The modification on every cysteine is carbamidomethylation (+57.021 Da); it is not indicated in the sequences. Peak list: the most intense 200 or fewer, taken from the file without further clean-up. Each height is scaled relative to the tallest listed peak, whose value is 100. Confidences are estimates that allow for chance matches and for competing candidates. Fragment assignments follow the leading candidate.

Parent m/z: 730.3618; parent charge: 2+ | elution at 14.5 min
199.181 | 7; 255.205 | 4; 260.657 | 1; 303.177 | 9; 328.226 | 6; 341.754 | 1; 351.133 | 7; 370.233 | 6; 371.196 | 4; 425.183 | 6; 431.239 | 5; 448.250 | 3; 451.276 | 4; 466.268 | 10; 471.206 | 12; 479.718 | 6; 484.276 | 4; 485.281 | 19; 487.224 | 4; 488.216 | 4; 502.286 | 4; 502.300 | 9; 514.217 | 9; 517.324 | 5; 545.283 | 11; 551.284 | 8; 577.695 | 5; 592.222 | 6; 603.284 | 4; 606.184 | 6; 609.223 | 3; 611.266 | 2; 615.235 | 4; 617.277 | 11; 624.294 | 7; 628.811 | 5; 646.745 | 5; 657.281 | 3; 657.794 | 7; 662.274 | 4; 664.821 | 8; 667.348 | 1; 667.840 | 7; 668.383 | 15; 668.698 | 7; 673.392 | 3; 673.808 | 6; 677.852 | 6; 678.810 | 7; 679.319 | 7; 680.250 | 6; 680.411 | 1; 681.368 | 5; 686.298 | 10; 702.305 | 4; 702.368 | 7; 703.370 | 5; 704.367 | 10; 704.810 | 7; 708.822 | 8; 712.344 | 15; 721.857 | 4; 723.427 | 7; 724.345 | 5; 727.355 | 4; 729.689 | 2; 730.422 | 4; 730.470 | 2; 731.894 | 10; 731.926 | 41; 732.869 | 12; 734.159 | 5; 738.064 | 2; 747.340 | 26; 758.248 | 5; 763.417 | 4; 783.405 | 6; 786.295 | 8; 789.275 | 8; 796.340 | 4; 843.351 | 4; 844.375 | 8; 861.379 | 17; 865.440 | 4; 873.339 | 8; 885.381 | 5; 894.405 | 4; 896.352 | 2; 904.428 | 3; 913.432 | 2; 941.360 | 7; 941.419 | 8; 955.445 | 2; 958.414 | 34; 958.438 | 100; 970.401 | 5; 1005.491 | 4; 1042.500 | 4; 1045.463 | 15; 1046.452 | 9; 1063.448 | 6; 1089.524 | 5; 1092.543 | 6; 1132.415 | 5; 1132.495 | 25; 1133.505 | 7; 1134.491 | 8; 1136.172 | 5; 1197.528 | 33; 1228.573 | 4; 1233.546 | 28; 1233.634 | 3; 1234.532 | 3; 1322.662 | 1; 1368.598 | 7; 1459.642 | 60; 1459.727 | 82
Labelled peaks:
y8: 958.438
y11: 1233.546
y6: 747.340
y10: 1132.495
y7: 861.379
y9: 1045.463
y8-NH3^2+: 471.206
y11^2+: 617.277
y4: 545.283
y2: 303.177
y8-NH3: 941.419
y12-H2O^2+: 664.821
a2: 199.181
y10 isotope: 1133.505
y12^2+: 673.808
b3: 328.226
y8^2+: 479.718
y3: 431.239
b5: 502.286
b5-H2O: 484.276
parent-NH3^2+: 721.857
Rank 1: LLTSSPNSDNQQR
Certainty: 99%
Modified residues: none
Elemental formula: C58H98N20O24
Backbone bonds with an ion: 10 of 12
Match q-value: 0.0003
Observed mass: 1458.709 Da
Stretches of unproven order: S8-D9, Q12-R13

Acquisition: Species: Adineta vaga. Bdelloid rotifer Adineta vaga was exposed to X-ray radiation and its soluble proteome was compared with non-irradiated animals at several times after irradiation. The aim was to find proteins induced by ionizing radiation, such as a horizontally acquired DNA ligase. Conditions of this sample: material: whole animal soluble protein extract. Cleaved with trypsin. The instrument in this experiment was timsTOF Pro.